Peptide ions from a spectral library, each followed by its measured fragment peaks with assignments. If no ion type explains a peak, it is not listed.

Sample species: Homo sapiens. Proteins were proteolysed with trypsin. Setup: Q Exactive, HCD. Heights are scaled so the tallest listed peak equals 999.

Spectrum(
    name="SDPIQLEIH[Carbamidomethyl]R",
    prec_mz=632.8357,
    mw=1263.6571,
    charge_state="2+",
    m_z=np.array([1062.6012, 852.4683, 835.4409, 834.4505, 724.4169, 611.3250, 531.8063, 483.2813, 482.2838, 418.2255, 369.2010, 339.2026, 300.1199, 272.1247, 203.0664, 175.1191, 158.0928, 110.0719, 102.0555, 101.0714]),
    rel_int=np.array([211, 999, 245, 80, 591, 342, 735, 191, 273, 185, 109, 355, 458, 110, 112, 549, 188, 500, 190, 402]),
    assignment=["y8", "y6", "y6-NH3", "y6-H2O", "y5", "y4", "y8^2", "y7^2", "y3", "y6-NH3^2", "y2", "internal PIQ", "b3", "a3", "b2", "y1", "y1-NH3", "imm(H)", "imm(E)", "imm(Q)"]
)
Match confidence: 0.90